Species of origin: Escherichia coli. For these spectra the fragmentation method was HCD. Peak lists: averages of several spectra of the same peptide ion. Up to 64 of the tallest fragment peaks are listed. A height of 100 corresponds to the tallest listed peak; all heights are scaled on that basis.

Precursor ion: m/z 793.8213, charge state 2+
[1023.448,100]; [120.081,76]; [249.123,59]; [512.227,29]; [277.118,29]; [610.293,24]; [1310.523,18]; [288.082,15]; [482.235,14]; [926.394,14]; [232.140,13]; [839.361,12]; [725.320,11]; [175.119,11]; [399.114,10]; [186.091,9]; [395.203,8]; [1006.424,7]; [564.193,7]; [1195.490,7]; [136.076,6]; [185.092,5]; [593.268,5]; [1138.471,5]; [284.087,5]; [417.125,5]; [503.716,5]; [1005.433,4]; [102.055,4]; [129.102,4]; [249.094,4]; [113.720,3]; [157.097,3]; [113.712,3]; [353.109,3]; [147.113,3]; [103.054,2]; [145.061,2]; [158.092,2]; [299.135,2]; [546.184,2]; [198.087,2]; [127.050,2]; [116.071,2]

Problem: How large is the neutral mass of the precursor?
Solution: Neutral mass = 2 × (m/z − 1.00728) = 1585.628 Da.

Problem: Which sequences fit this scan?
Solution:
1. FEN[Deamidated]GDPSNDQSYGR [0.99]

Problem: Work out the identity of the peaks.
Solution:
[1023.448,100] y_9; [120.081,76] immonium F; [249.123,59] a_2; [512.227,29] y_9^2; [277.118,29] b_2; [610.293,24] y_5; [1310.523,18] y_12; [288.082,15] N[Deamidated]GD internal; [482.235,14] y_4; [926.394,14] y_8; [232.140,13] y_2; [839.361,12] y_7; [725.320,11] y_6; [175.119,11] y_1; [399.114,10] unassigned; [186.091,9] unassigned; [395.203,8] y_3; [1006.424,7] y_9-NH3; [564.193,7] b_5; [1195.490,7] y_11; [136.076,6] immonium Y; [185.092,5] PS internal; [593.268,5] y_5-NH3; [1138.471,5] y_10; [284.087,5] unassigned; [417.125,5] EN[Deamidated]GD internal; [503.716,5] y_9-NH3^2; [1005.433,4] y_9-H2O; [102.055,4] immonium E; [129.102,4] unassigned; [249.094,4] unassigned; [113.720,3] unassigned; [157.097,3] PS-CO internal; [113.712,3] unassigned; [353.109,3] unassigned; [147.113,3] unassigned; [103.054,2] unassigned; [145.061,2] unassigned; [158.092,2] y_1-NH3; [299.135,2] PSN internal; [546.184,2] b_5-H2O; [198.087,2] unassigned; [127.050,2] unassigned; [116.071,2] unassigned